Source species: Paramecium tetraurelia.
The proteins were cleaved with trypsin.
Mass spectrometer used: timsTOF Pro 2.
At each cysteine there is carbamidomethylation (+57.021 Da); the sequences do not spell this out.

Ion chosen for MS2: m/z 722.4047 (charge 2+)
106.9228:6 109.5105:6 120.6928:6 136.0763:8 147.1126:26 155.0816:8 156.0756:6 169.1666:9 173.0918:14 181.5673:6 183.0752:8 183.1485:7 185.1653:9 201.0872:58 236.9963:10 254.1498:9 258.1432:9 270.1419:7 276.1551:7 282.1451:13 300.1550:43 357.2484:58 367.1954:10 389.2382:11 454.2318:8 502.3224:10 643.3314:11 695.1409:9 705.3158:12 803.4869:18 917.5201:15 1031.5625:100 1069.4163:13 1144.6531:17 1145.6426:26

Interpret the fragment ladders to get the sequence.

The precursor ion (m/z 722.4047, charge 2+) has a neutral mass of 1442.795 Da.

Reading from the C-terminal end, the y series starts at water plus a proton (19.018):
y1 147.1126: +128.0948 = K
y2 276.1551: +129.0425 = E
y3 389.2382: +113.0831 = L/I
y4 502.3224: +113.0842 = L/I
y? 803.4869: +301.1645 = an unassigned stretch
y? 917.5201: +114.0332 = N
y? 1031.5625: +114.0424 = N
y? 1144.6531: +113.0906 = L/I
From the last y ion to the whole peptide (MH+): 299.15 = a gap that may be L/I + W (this step gives no order)

b series | from N-terminus | start H+ (1.007):
b2 201.0872: +200.0799 = a gap that may be A + E (this step gives no order)
b3 300.1550: +99.0678 = V

Combined: {200.0799}VLNN{301.1645}LLEK. These steps give only the mass of each gap. L = Leu or Ile.

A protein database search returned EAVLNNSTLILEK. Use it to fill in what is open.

EA accounts for the 200.0799 gap (calc. 200.080).
STL accounts for the 301.1645 gap (calc. 301.164).
Total: 1442.798 Da calculated, 1442.795 Da from the precursor.

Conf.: 0.99
Peak assignments: 147.1126 (y1), 276.1551 (y2), 389.2382 (y3), 502.3224 (y4), 803.4869 (y7), 917.5201 (y8), 1031.5625 (y9), 1144.6531 (y10), 201.0872 (b2), 300.1550 (b3), 258.1432 (y2-H2O), 183.0752 (b2-H2O), 282.1451 (b3-H2O), 173.0918 (a2)